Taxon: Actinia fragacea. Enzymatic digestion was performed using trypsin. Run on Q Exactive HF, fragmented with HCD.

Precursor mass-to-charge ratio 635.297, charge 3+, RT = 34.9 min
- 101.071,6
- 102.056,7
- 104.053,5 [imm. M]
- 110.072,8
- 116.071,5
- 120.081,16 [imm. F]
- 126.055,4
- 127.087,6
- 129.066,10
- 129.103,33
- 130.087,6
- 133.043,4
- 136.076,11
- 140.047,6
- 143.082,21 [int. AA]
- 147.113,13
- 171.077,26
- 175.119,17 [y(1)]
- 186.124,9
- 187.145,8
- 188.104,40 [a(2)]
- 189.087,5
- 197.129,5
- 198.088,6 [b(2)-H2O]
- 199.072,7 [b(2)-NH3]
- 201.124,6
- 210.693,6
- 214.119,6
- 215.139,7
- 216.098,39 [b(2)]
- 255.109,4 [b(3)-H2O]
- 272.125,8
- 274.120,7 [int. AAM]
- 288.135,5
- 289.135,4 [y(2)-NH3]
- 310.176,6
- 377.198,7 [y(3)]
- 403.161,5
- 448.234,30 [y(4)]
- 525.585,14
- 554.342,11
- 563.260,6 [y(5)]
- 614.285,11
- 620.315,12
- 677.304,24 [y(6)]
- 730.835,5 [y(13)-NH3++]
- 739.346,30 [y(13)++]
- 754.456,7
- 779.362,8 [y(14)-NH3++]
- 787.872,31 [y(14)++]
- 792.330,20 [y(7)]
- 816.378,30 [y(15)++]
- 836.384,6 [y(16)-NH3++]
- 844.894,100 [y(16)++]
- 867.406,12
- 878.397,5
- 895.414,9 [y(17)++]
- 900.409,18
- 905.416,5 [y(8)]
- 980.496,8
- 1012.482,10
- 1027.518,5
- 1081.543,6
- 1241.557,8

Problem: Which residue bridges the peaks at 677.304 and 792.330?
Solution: The gap equals 115.026 and corresponds to aspartate (D), which has a residue mass of 115.027.

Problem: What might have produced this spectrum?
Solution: NTGGPPGRDFIDNDAAMR 0.99

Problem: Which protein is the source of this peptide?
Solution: PDZ and LIM domain protein 5-like isoform X1 (LOC116308055, A0A6P8J2Q6, Actinia tenebrosa), residues 173 to 190.

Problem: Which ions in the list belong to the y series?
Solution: y1, y3, y4, y5, y6, y7, y8, y13, y14, y15, y16 and y17.

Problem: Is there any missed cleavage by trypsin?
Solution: 1; cleavage was missed after R8.

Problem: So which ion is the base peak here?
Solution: The peak at m/z 844.894 is assigned to y(16)++, which represents the last 16 residues (GGPPGRDFIDNDAAMR), charge 2+.